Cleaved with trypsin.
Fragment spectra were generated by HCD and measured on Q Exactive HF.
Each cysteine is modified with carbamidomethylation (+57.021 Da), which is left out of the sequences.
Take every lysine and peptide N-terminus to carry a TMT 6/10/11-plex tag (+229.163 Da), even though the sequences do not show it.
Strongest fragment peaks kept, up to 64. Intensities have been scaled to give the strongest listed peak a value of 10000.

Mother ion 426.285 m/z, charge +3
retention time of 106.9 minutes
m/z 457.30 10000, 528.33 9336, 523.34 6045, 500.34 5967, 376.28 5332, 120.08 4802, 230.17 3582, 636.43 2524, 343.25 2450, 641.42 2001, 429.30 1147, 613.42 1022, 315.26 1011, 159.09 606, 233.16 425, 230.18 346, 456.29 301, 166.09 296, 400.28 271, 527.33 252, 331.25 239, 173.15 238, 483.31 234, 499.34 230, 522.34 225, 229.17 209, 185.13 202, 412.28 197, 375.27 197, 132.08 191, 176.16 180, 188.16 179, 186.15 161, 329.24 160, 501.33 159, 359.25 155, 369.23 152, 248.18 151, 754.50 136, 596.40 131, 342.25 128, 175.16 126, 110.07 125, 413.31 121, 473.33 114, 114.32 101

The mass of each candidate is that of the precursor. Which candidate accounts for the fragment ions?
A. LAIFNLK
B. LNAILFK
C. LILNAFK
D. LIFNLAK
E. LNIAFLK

Candidate B. Matching the b and y ions to the spectrum gives 2 for A, 8 for B, 4 for C, 2 for D and 5 for E.

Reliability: very strong, 99%
Explained peaks: 120.08 [imm F] | 185.13 [AI internal] | 230.17 [tag ion] | 315.26 [a1] | 343.25 [b1] | 359.25 [y1-NH3] | 376.28 [y1] | 429.30 [a2] | 457.30 [b2] | 500.34 [a3] | 523.34 [y2] | 528.33 [b3] | 613.42 [a4] | 636.43 [y3] | 641.42 [b4] | 754.50 [b5]